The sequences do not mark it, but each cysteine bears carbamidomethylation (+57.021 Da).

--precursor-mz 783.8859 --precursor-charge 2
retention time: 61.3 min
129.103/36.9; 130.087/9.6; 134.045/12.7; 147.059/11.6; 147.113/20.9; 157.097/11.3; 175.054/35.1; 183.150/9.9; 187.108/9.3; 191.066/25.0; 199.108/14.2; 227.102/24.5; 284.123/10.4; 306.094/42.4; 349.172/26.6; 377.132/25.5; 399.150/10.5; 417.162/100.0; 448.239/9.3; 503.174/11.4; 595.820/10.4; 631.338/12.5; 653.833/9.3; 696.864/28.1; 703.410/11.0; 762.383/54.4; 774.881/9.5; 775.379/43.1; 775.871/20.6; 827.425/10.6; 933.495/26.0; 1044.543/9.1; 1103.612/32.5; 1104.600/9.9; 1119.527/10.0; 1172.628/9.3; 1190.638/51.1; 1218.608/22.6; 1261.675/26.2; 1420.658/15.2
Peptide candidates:
* [Carbamyl]-MMASGLTERVVSDK (99%)
Calculated mass: 1565.7542 Da
Precursor mass error: +2.0 ppm
Intensity explained: 62%
Backbone bonds with an ion: 9 of 13
Protein match: ATP-binding cassette sub-family F member 2 (ABCF2, Q9UG63)
Protein positions: 366-379
Protein's organism: Homo sapiens
Measured neutral mass: 1565.757 Da
Peak labels: 147.113 y1, 349.172 y3, 448.239 y4, 703.410 y6, 933.495 y8, 1103.612 y10, 1190.638 y11, 595.820 y11^2, 1261.675 y12, 631.338 y12^2, 696.864 y13^2, 175.054 b1, 306.094 b2, 377.132 b3, 1119.527 b10, 1218.608 b11, 1420.658 b13, 129.103 y1-18, 130.087 y1-17, 1172.628 y11-18, 503.174 b5-18, 147.059 a1, 774.881 precursor-18^2, 775.379 precursor-17^2, 187.108 int. VS

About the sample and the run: The sample was prepared from Homo sapiens. Conditions of this sample: strain: U2OS; treatment: hydroxyurea; time: 2 h; extract: His10-SUMO-2 conjugate purification (denaturing). The digest was prepared with trypsin. Fragmentation by HCD.